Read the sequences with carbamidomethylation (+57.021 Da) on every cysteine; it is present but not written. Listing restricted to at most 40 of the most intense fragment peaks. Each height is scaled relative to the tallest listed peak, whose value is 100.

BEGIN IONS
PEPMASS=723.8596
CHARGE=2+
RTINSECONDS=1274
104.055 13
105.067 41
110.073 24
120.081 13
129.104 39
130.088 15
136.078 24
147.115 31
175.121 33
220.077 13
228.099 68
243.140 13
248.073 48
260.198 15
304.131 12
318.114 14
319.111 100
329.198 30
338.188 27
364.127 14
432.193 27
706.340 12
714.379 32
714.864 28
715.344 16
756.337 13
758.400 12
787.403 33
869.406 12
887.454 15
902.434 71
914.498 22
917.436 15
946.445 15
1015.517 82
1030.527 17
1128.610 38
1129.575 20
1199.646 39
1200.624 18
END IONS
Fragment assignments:
y1	147.115
y2	260.198
y7	787.403
y8	902.434
y9	1015.517
y10	1128.610
y11	1199.646
b2	248.073
b3	319.111
b4	432.193
y1-H2O	129.104
y1-NH3	130.088
a2	220.077
precursor-H2O++	714.864
precursor-NH3++	715.344
immonium H	110.073
Sequence: SCALLDSSHSELK (prob. 99%)
Molecular formula: C59H99N17O23S
Calculated mass: 1445.6820 Da
Precursor mass error: +15.6 ppm
Residues whose order the peaks leave open: S1-C2, S7-E11

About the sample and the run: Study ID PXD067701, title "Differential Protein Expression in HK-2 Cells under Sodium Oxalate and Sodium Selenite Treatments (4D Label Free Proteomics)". The material is from Homo sapiens. Sample details: strain: HK-2; material: cells. Protein cleavage by trypsin. Mass spectrometer: Q Exactive. Fragmentation method: HCD.